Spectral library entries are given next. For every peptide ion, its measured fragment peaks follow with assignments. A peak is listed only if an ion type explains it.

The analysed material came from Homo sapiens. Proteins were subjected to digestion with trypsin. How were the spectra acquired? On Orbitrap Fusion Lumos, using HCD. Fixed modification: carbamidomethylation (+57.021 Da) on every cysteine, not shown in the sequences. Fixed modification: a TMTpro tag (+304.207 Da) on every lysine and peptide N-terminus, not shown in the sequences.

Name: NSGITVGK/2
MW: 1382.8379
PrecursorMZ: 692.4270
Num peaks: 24
305.214 24 cleaved tag
391.263 6 a1
419.257 42 b1
451.320 34 y1
478.295 5 a2
506.289 22 b2
508.341 100 y2
563.311 37 b3
607.410 41 y3
648.400 28 a4
676.395 65 b4
683.422 23 precursor-H2O++
683.914 30 precursor-NH3++
708.457 71 y4
749.448 4 a5
759.432 11 b5-H2O
777.442 61 b5
821.542 13 y5
848.516 14 a6
858.500 31 b6-H2O
876.511 61 b6
878.563 26 y6
933.532 19 b7
965.595 38 y7
ID confidence: almost certain, 99%

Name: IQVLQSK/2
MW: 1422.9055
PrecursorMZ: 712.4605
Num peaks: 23
305.213 43 cleaved tag
390.302 43 a1
418.298 100 b1
451.319 52 y1
518.364 8 a2
538.351 74 y2
546.356 80 b2
617.429 19 a3
645.424 87 b3
648.399 9 y3-H2O
649.384 18 y3-NH3
666.409 71 y3
703.457 6 precursor-H2O++
703.946 23 precursor-NH3++
758.508 68 b4
779.494 82 y4
858.574 7 a5
878.563 43 y5
886.567 47 b5
973.598 16 b6
988.611 8 y6-H2O
989.594 17 y6-NH3
1006.620 67 y6
ID confidence: almost certain, 99%

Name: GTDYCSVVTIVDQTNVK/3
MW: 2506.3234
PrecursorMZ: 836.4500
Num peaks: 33
136.075 28 Y immonium
183.113 5 internal VT-H2O
187.144 15 internal TI-CO
201.123 7 internal VT
215.139 5 internal TI
244.092 4 internal DQ
305.214 8 cleaved tag
451.319 100 y1
550.388 28 y2
578.310 52 b3
664.430 39 y3
741.373 29 b4
748.454 4 y4-NH3
765.478 34 y4
876.512 11 y5-NH3
893.537 13 y5
901.404 24 b5
970.425 54 b6-H2O
988.435 53 b6
990.556 4 y6-H2O
991.540 7 y6-NH3
1008.563 32 y6
1059.510 6 a7
1069.494 11 b7-H2O
1087.504 35 b7
1089.622 5 y7-H2O
1090.614 6 y7-NH3
1107.631 22 y7
1186.572 22 b8
1220.713 4 y8
1269.610 29 b9-H2O
1287.622 8 b9
1400.698 4 b10
ID confidence: almost certain, 99%